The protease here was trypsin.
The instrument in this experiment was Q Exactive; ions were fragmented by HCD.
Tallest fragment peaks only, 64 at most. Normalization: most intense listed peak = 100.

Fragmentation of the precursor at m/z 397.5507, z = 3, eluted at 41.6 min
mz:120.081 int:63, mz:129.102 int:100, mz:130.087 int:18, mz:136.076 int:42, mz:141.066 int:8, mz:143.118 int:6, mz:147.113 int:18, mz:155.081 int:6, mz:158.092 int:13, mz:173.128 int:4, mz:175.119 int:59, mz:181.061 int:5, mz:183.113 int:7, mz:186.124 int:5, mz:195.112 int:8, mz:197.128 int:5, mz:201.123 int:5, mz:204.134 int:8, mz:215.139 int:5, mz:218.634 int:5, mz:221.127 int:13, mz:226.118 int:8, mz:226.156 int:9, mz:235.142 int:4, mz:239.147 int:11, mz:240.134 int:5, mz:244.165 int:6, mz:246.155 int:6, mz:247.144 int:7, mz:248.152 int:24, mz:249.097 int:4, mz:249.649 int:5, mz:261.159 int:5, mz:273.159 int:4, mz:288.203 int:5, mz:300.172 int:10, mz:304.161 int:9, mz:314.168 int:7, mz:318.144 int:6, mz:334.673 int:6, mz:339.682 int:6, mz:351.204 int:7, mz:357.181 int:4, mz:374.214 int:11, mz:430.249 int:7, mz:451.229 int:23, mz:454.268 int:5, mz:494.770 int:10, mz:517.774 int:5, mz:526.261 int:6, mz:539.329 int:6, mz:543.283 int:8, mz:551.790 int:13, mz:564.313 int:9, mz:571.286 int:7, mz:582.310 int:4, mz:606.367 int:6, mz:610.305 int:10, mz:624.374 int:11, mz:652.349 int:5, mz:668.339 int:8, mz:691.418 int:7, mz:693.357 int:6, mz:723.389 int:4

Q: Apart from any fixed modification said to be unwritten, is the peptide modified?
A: No modifications to list.

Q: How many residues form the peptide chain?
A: 9 residues.

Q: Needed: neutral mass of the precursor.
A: 1189.630 Da, found by subtracting 1.00728 from the m/z and multiplying the difference by 3.

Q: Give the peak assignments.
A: [(175.119, "y(1) +R"), (304.161, "y(2) +E"), (451.229, "y(3) +F"), (226.118, "y(3) 2+"), (564.313, "y(4) +I"), (693.357, "y(5) +E"), (249.649, "b(4) 2+"), (314.168, "b(5) 2+ +E"), (494.770, "y(7)-NH3 2+"), (551.790, "y(8)-NH3 2+"), (610.305, "b(5)-NH3"), (723.389, "b(6)-NH3"), (158.092, "a(2)"), (120.081, "F immonium")]

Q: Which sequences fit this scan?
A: ANRREIFER
Posterior probability: 99%

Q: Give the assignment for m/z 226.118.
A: The ion at m/z 226.118 is y(3) 2+, corresponding to the last 3 residues (FER), charge 2+.